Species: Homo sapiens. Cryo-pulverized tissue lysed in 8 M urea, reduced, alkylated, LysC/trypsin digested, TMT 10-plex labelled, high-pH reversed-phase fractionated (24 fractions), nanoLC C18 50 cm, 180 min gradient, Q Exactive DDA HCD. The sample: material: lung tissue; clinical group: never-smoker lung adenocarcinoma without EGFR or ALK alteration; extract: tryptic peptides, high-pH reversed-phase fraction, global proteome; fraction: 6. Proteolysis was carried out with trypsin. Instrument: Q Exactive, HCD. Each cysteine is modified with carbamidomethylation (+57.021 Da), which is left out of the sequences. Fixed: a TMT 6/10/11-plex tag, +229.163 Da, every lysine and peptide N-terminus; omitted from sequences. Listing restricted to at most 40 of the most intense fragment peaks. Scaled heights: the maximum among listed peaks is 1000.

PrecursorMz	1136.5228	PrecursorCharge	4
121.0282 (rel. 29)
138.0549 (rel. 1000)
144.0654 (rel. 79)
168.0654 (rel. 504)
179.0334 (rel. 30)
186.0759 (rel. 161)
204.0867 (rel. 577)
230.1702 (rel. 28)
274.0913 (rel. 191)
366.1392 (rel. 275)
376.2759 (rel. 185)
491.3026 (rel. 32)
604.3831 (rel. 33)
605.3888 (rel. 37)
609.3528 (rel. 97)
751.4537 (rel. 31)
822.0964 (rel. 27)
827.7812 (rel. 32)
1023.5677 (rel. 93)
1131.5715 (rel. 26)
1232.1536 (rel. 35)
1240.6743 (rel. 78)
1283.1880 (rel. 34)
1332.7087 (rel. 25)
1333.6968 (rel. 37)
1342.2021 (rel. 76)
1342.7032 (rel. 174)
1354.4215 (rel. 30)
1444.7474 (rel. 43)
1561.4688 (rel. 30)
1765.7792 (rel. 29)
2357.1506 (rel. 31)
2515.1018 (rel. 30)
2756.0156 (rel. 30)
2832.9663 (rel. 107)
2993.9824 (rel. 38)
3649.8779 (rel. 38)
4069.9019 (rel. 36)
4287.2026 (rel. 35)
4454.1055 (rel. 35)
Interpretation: ELHHLQEQNVSNAFLDK plus an N-glycan near 2061 Da; its composition is open, taking the precursor as the M+2 isotope peak, probable
Fragment matches: 138.0549 (HexNAc fragment oxonium); 144.0654 (HexNAc fragment oxonium); 168.0654 (HexNAc-2H2O oxonium); 186.0759 (HexNAc-H2O oxonium); 204.0867 (HexNAc oxonium); 230.1702 (intact tag); 366.1392 (HexHexNAc oxonium); 376.2759 (y1); 491.3026 (y2); 604.3831 (y3); 609.3528 (b3); 751.4537 (y4); 1023.5677 (y7); 1240.6743 (Y0++); 1342.2021 (Y1++); 1342.7032 (Y1++ M+1)